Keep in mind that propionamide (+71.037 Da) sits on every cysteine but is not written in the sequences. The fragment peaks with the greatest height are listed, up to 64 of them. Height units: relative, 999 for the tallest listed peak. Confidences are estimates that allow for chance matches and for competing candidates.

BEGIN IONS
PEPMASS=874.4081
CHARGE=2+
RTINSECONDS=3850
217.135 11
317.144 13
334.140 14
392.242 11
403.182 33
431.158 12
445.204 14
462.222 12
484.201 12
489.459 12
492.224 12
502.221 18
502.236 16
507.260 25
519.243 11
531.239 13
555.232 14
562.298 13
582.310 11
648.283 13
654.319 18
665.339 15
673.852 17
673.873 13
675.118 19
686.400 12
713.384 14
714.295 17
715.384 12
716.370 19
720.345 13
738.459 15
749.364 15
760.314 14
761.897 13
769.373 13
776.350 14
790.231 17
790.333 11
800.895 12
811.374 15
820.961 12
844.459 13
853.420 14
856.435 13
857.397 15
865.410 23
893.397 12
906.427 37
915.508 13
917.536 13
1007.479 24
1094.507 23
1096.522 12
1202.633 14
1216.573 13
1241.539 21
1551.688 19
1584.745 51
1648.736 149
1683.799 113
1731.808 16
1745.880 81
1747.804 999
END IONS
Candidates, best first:
* VPFYM[Oxidation]STDCESILR, probability 90%
Mods: oxidation on M5; Molecular formula: C76H118N18O25S2; Theoretical neutral mass: 1746.7957 Da; Intensity explained: 59%; Cleavages seen: 6 of 13; Organism: Homo sapiens; Order not shown by the fragments: F3-Y4, D8-R14
Labelled peaks: 1747.80 is precursor; 1648.74 is y_13; 906.43 is y_7; 507.26 is b_4; 1007.48 is y_8; 865.41 is precursor-H2O 2+; 1094.51 is y_9; 1241.54 is y_10; 1551.69 is y_12; 445.20 is y_7-NH3 2+; 776.35 is y_12 2+; 893.40 is b_8-CH4SO

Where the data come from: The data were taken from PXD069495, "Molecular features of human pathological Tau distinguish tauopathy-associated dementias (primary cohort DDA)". The sample comes from Homo sapiens. Proteolysis was carried out with trypsin. Acquisition was done on timsTOF Pro.